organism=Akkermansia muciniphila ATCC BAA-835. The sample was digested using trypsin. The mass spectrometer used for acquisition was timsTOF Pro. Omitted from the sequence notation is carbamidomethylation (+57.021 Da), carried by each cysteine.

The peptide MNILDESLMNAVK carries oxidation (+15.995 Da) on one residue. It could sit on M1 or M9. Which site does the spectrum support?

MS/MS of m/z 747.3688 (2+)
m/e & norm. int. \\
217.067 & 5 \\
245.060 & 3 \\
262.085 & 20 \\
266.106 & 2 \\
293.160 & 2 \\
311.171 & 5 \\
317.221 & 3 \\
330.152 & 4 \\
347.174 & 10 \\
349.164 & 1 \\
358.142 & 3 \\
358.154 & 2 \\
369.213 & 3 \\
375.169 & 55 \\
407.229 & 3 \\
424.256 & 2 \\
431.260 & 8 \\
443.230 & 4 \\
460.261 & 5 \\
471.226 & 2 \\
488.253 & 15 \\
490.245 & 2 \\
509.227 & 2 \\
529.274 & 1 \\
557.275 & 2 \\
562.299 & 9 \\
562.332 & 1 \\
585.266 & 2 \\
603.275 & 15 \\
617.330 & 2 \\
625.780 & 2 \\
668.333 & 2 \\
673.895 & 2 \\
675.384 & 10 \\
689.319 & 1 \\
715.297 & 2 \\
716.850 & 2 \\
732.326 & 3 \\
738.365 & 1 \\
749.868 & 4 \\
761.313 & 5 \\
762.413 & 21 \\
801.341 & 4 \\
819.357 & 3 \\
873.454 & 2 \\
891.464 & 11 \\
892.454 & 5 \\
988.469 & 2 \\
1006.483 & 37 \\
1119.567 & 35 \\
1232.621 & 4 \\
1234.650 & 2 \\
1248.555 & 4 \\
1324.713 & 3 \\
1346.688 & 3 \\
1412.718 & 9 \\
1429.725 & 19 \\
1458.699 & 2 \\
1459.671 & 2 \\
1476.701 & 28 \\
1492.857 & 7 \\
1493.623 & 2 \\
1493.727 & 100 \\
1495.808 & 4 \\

Site assignment: M1 (M[+15.9949]NILDESLMNAVK). With the modification on M1 there is a fit to b3 at 375.169, y9 at 1006.483 and y10 at 1119.567; with it on M9 there is not.

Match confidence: 99%
Peak assignments: parent = 1493.727 | b3 = 375.169 | y9 = 1006.483 | y10 = 1119.567 | y7 = 762.413 | b2 = 262.085 | b4 = 488.253 | b5 = 603.275 | y8 = 891.464 | a3 = 347.174 | y6 = 675.384 | y5 = 562.299 | y4 = 431.260 | b3-CH4SO = 311.171 | a4 = 460.261 | b7-H2O = 801.341 | b11 = 1248.555 | b2-NH3 = 245.060 | b6 = 732.326 | b3-NH3 = 358.142 | y3 = 317.221 | b7 = 819.357 | y12 = 1346.688 | y9-H2O = 988.469 | b4-CH4SO = 424.256 | b6-NH3 = 715.297 | y8-H2O = 873.454 | b4-NH3 = 471.226 | b5-H2O = 585.266 | parent-H2O²⁺ = 738.365